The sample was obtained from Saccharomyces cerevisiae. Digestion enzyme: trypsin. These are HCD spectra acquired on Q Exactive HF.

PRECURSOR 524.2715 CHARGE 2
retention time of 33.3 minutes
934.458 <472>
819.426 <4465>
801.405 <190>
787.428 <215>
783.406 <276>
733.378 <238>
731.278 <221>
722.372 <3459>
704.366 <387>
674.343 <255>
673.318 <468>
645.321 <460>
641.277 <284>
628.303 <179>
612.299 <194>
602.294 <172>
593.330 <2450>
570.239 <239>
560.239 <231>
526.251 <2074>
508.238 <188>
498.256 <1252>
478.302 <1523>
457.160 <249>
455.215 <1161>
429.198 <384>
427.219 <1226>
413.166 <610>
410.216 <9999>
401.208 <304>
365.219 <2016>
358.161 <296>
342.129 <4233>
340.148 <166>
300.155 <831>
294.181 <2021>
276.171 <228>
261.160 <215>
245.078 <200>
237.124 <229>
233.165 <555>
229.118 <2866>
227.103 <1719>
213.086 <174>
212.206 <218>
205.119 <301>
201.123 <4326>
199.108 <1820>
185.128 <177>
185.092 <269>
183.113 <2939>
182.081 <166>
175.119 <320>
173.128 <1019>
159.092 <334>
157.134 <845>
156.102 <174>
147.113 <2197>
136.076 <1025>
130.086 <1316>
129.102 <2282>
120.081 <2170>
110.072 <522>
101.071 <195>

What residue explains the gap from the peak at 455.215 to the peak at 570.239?
Peak-to-peak difference 115.024; matches aspartate (D), residue mass 115.027.

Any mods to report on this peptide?
No modifications to list.

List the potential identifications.
LDPEDIAFK
Certainty: 0.99

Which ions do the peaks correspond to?
imm. F 120.08
y1-H2O 129.10
y1-NH3 130.09
y1 147.11
internal IA-CO 157.13
internal DP-CO 185.09
internal IA 185.13
internal PE-CO 199.11
a2 201.12
internal DP 213.09
internal PE 227.10
b2 229.12
internal ED 245.08
y2-H2O 276.17
y2 294.18
internal DIA 300.16
internal EDI-H2O 340.15
internal DPE 342.13
internal EDI 358.16
y3 365.22
y7-H2O 2+ 401.21
y7 2+ 410.22
a4 427.22
internal EDIA 429.20
b4 455.22
internal DPED 457.16
y4 478.30
internal PEDIA 526.25
b5 570.24
y5 593.33
internal PEDIAF 673.32
y6-H2O 704.37
y6 722.37
y7 819.43
y8 934.46

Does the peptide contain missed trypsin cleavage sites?
Missed sites: 0.

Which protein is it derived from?
Translation machinery-associated protein 7 (TMA7, Q3E764), residues 22 to 30.